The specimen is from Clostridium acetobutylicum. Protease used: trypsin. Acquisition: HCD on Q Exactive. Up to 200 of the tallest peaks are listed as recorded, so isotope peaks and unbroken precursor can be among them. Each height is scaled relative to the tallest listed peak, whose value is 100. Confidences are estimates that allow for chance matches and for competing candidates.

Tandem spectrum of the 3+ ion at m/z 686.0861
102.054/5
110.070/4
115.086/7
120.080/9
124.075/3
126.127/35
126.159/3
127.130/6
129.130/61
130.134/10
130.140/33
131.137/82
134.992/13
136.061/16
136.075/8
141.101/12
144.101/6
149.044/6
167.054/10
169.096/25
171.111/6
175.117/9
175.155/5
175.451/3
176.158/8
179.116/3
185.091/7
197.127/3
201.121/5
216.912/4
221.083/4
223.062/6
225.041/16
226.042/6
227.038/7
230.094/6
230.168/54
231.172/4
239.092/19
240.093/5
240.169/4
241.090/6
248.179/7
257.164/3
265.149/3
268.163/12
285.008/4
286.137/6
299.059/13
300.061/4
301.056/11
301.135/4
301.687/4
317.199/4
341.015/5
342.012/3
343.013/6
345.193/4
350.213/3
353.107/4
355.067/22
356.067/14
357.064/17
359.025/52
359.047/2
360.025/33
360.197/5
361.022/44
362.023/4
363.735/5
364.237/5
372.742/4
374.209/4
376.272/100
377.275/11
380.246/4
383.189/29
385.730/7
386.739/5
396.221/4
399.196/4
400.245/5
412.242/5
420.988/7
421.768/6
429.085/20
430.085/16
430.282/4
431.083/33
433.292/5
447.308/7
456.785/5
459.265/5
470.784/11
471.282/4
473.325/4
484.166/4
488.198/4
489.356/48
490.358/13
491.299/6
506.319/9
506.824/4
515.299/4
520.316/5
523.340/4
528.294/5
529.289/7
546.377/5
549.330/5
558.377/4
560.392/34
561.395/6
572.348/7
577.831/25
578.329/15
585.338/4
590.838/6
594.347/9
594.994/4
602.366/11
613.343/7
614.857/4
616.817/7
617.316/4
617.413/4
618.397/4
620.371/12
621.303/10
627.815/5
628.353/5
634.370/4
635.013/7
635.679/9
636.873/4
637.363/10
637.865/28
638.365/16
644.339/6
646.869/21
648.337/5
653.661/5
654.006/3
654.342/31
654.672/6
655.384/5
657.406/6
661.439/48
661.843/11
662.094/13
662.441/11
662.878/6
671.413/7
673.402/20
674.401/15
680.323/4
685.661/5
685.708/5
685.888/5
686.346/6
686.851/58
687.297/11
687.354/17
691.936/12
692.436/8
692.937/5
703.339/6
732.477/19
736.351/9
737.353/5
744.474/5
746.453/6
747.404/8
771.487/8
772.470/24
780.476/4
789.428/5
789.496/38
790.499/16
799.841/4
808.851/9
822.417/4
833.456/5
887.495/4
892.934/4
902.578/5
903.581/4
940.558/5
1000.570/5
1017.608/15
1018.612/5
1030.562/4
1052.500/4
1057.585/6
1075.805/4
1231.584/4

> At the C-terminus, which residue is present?
Lysine, symbol K.

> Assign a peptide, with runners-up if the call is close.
{"SLK(+229.16)DVPAVDLGATAIK(+229.16)": 0.99}

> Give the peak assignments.
376.272 (y1) | 489.356 (y2) | 560.392 (y3) | 661.439 (y4) | 732.477 (y5) | 789.496 (y6) | 902.578 (y7) | 1017.608 (y8) | 201.121 (b2) | 558.377 (b3) | 673.402 (b4) | 772.470 (b5) | 386.739 (b5++) | 940.558 (b7) | 470.784 (b7++) | 520.316 (b8++) | 577.831 (b9++) | 634.370 (b10++) | 662.878 (b11++) | 771.487 (y6-H2O) | 1000.570 (y8-NH3) | 744.474 (a5) | 268.163 (internal VPA) | 286.137 (internal AVD) | 383.189 (internal DVPA) | 230.168 (whole tag) | 126.127 (tag reporter) | 127.130 (tag reporter) | 129.130 (tag reporter) | 130.134 (tag reporter) | 130.140 (tag reporter) | 131.137 (tag reporter) | 231.172 (whole tag iso1) | 377.275 (y1 iso1) | 471.282 (b7++ iso1) | 490.358 (y2 iso1) | 561.395 (y3 iso1) | 578.329 (b9++ iso1) | 662.441 (y4 iso1) | 674.401 (b4 iso1) | 790.499 (y6 iso1) | 903.581 (y7 iso1) | 1018.612 (y8 iso1)

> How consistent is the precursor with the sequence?
The computed m/z is 686.0855; the error is therefore +0.9 ppm.

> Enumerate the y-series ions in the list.
y1, y2, y3, y4, y5, y6, y7 and y8.

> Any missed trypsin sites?
1 found, after K3.